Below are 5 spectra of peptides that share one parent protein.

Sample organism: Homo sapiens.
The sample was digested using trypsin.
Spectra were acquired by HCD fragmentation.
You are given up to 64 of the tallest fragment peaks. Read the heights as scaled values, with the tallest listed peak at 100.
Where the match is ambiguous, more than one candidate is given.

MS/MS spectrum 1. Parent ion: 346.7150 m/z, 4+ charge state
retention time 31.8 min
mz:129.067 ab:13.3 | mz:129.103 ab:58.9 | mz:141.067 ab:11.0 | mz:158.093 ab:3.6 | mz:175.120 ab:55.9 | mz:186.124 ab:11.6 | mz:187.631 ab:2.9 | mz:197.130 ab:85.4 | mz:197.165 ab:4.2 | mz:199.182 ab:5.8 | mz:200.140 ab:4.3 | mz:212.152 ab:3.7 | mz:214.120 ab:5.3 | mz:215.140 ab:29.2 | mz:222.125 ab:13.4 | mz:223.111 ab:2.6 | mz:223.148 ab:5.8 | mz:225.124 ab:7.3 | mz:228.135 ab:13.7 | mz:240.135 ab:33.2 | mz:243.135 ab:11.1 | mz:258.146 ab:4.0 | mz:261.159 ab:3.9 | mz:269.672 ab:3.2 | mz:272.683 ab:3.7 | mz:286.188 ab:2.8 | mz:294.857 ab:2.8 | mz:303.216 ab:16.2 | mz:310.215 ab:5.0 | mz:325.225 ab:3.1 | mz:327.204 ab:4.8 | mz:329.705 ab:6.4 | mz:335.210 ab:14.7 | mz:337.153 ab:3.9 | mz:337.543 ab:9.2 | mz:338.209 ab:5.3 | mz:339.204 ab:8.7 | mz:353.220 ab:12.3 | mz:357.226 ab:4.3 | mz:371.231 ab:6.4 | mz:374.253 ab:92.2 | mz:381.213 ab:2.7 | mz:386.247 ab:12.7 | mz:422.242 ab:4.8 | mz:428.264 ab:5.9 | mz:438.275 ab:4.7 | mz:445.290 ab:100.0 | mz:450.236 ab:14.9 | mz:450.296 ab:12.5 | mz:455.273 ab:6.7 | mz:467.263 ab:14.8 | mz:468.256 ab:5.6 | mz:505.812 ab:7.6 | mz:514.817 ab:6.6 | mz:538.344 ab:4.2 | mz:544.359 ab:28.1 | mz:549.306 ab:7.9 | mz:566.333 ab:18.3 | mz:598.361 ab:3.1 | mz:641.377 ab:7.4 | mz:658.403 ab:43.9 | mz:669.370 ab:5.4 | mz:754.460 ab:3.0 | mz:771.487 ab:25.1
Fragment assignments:
y1-NH3+	158.093
y1+	175.120
int. NV-CO	186.124
y3++	187.631
int. AK	200.140
int. NV	214.120
a2+	215.140
y4++	223.148
b2-H2O+	225.124
int. IN	228.135
int. EK-H2O	240.135
b2+	243.135
int. EK	258.146
y5++	272.683
y2-NH3+	286.188
y2+	303.216
int. INV	327.204
y6++	329.705
b3-H2O+	338.209
int. IEK-H2O	353.220
y3-NH3+	357.226
int. IEK	371.231
y3+	374.253
y7++	386.247
y4-NH3+	428.264
y4+	445.290
y8++	450.296
y9-H2O++	505.812
y9++	514.817
y5+	544.359
y6-NH3+	641.377
y6+	658.403
y7-NH3+	754.460
y7+	771.487
Sequence: ELIEKINVAAKR
Confidence: 99%

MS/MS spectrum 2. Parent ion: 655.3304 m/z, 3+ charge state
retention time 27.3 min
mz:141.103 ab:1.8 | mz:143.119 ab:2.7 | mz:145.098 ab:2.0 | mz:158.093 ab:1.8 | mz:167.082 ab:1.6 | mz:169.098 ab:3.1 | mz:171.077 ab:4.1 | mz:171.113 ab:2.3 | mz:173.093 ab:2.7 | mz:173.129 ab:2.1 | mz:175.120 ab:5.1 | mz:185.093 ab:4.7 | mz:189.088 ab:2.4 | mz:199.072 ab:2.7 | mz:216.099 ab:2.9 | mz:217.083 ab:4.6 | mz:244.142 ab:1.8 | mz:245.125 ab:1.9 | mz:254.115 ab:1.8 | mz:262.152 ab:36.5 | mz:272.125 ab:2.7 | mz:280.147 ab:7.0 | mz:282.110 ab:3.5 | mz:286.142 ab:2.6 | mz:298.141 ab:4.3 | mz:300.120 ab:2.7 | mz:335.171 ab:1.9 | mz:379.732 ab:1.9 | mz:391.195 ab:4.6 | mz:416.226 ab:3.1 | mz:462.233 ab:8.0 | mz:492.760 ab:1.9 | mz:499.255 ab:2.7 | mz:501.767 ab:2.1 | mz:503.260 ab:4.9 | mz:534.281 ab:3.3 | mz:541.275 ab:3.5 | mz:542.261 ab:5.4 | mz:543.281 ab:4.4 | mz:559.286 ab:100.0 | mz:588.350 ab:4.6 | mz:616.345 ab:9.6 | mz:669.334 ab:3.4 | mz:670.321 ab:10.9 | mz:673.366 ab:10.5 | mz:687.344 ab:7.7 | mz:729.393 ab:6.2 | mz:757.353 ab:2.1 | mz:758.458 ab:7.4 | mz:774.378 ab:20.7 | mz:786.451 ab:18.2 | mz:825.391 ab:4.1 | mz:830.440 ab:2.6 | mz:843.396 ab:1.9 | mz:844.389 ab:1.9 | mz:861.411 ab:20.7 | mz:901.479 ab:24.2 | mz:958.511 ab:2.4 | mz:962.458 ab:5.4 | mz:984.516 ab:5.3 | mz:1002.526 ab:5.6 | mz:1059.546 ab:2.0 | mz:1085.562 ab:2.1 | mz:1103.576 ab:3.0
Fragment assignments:
int. PA-CO	141.103
int. IG-CO	143.119
a2+	145.098
y1-NH3+	158.093
int. PA	169.098
int. TS-H2O	171.077
int. IG	171.113
b2+	173.093
y1+	175.120
int. TS	189.088
int. DT-H2O	199.072
int. SQ	216.099
int. DT	217.083
y2-H2O+	244.142
y2-NH3+	245.125
y2+	262.152
y5++	280.147
int. GLD	286.142
int. PAE	298.141
y6-H2O++	335.171
y3+	391.195
b4+	416.226
y4+	462.233
b10-H2O++	492.760
b10++	501.767
b5+	503.260
y5-H2O+	541.275
y5-NH3+	542.261
b11-H2O++	543.281
y5+	559.286
a6+	588.350
b6+	616.345
y6-H2O+	669.334
y6-NH3+	670.321
b7+	673.366
y6+	687.344
y7-NH3+	757.353
a8+	758.458
y7+	774.378
b8+	786.451
y8-H2O+	843.396
y8-NH3+	844.389
y8+	861.411
b9+	901.479
y9+	962.458
b10-H2O+	984.516
b10+	1002.526
b11-H2O+	1085.562
b11+	1103.576
Sequence: ATSRSIGLDTTSSQPAESR
Confidence: 99%

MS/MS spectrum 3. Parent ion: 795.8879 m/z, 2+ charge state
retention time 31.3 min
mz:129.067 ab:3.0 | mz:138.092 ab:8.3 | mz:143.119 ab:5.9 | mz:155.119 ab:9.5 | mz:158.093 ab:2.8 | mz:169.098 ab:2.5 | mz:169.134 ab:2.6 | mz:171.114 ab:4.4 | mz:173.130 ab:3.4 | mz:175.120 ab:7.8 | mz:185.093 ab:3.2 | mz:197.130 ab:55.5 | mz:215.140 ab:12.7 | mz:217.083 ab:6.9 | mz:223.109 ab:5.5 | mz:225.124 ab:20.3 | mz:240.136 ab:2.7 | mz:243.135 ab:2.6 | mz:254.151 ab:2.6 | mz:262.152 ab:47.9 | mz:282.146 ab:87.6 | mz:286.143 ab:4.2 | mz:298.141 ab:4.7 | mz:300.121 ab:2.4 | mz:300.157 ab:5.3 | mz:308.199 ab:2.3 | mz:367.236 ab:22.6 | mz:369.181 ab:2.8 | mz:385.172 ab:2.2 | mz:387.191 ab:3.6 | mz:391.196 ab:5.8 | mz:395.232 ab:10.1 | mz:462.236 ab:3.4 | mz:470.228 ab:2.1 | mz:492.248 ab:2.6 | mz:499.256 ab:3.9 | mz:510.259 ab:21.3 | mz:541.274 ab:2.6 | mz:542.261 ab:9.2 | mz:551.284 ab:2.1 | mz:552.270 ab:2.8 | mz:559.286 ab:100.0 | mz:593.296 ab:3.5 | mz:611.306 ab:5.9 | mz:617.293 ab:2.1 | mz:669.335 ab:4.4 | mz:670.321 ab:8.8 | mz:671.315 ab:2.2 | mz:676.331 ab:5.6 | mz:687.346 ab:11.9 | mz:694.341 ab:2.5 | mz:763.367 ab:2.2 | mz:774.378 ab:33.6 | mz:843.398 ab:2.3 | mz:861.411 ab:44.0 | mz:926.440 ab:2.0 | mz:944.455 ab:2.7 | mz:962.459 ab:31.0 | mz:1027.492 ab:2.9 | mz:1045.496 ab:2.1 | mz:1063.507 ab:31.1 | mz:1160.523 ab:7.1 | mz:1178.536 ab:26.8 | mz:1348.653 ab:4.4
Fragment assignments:
int. IG-CO	143.119
y1-NH3+	158.093
int. PA	169.098
int. IG	171.114
y1+	175.120
a2+	215.140
int. DT	217.083
b2-H2O+	225.124
b2+	243.135
y2+	262.152
b3-H2O+	282.146
int. GLD	286.143
int. PAE	298.141
b3+	300.157
int. PAES	385.172
int. GLDT	387.191
y3+	391.196
b4-H2O+	395.232
y4+	462.236
b5-H2O+	510.259
y5-H2O+	541.274
y5-NH3+	542.261
y5+	559.286
b6-H2O+	611.306
y6-H2O+	669.335
y6-NH3+	670.321
y6+	687.346
y7+	774.378
y8-H2O+	843.398
y8+	861.411
y9-H2O+	944.455
y9+	962.459
y10-H2O+	1045.496
y10+	1063.507
y11-H2O+	1160.523
y11+	1178.536
y13+	1348.653
Sequence: [+42.0106]-SIGLDTTSSQPAESR
Confidence: 99%

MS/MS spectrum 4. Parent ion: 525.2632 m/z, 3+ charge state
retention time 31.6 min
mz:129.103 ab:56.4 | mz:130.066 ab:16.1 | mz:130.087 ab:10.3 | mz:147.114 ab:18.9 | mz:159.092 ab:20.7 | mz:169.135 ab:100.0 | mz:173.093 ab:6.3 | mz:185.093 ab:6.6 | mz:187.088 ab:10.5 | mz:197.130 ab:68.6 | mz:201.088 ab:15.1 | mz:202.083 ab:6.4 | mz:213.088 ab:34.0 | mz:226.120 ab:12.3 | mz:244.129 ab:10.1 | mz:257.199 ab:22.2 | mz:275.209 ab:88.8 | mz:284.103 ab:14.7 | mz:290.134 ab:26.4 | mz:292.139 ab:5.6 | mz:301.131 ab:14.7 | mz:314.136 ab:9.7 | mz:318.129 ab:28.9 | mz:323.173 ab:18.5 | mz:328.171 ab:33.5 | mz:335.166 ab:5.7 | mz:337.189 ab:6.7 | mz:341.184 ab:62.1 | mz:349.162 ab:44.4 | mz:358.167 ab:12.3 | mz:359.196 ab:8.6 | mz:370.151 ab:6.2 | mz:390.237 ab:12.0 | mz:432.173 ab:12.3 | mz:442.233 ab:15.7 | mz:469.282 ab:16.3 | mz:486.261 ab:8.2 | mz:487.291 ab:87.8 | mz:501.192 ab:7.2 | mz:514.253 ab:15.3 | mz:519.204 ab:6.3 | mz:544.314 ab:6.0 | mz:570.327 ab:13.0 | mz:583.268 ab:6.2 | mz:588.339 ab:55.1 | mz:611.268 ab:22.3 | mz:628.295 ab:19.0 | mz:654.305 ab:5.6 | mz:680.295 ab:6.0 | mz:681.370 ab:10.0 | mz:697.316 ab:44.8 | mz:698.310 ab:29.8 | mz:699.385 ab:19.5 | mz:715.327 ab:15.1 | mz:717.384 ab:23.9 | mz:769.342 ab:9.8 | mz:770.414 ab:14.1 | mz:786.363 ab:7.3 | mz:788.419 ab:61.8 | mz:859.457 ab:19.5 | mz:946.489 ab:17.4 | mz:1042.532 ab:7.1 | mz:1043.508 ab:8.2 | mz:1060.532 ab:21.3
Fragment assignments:
y1-H2O+	129.103
y1-NH3+	130.087
y1+	147.114
Imm-W	159.092
a2+	169.135
int. AQ[+0.9840]-CO	173.093
int. PD-CO	185.093
b2+	197.130
int. AQ[+0.9840]	201.088
int. NS	202.083
int. PD	213.088
int. DK	244.129
y2-H2O+	257.199
y2+	275.209
int. MW-CO	290.134
int. WN	301.131
int. TPD	314.136
int. MW	318.129
b3+	328.171
int. PDK	341.184
y6++	359.196
y3+	390.237
int. MWN	432.173
int. TPDK	442.233
y4-H2O+	469.282
y4+	487.291
b4+	514.253
int. MWNS	519.204
y5-H2O+	570.327
y5+	588.339
b5-NH3+	611.268
b5+	628.295
b6-H2O+	697.316
b6+	715.327
y6+	717.384
b7-NH3+	769.342
y7-H2O+	770.414
b7+	786.363
y7+	788.419
y8+	859.457
y9+	946.489
y10-H2O+	1042.532
y10-NH3+	1043.508
y10+	1060.532
Sequence: PVMWNSAAQ[+0.9840]TPDKK
Confidence: 99%

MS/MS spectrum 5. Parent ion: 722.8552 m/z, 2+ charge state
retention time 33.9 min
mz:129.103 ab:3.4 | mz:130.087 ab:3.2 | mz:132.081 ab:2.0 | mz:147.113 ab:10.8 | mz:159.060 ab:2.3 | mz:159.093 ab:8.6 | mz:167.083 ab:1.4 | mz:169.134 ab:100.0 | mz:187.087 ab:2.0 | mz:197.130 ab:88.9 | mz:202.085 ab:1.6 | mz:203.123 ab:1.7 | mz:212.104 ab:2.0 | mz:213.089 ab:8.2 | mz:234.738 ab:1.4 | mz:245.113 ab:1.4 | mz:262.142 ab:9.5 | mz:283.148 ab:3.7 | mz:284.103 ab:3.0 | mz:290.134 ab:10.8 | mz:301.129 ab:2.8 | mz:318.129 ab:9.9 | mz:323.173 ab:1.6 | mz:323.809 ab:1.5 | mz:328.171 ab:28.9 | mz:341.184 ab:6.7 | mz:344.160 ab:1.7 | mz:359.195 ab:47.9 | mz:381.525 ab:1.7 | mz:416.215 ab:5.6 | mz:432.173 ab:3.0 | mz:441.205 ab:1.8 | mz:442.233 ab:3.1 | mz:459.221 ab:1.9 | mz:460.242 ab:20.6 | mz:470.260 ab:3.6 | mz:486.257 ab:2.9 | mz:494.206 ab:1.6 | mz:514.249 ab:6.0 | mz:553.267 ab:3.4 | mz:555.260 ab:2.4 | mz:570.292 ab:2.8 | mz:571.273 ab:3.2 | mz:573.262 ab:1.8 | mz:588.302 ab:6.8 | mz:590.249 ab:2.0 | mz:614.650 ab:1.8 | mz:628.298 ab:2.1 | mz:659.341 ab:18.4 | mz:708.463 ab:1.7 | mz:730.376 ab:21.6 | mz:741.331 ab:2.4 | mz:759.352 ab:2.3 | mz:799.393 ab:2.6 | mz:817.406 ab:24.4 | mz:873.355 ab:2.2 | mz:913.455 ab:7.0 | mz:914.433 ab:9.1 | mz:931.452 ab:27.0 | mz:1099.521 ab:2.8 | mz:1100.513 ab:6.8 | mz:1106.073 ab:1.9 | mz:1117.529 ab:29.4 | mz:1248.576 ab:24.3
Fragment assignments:
y1-H2O+	129.103
y1-NH3+	130.087
y1+	147.113
Imm-W	159.093
a2+	169.134
b2+	197.130
int. NS	202.085
int. PD	213.089
y2-NH3+	245.113
y2+	262.142
int. MW-CO	290.134
int. WN	301.129
int. MW	318.129
b3+	328.171
y3-H2O+	341.184
int. NSAA	344.160
y3+	359.195
int. MWN	432.173
y4-H2O+	442.233
y4+	460.242
a4+	486.257
b4+	514.249
y5-H2O+	570.292
y5-NH3+	571.273
y5+	588.302
b5+	628.298
y6+	659.341
y7+	730.376
y8-H2O+	799.393
y8+	817.406
y9-NH3+	914.433
y9+	931.452
y10-H2O+	1099.521
y10-NH3+	1100.513
y10+	1117.529
y11+	1248.576
Sequence: PVMWNSAAQTPDK
Confidence: 90%

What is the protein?
Raftlin-2 (RFTN2, Q52LD8).

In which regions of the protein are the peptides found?
ELIEKINVAAKR (142-153), PVMWNSAAQTPDK (400-412), PVMWNSAAQTPDKK (400-413), ATSRSIGLDTTSSQPAESR (426-444), SIGLDTTSSQPAESR (430-444).

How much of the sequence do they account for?
45 of its 501 residues (9%).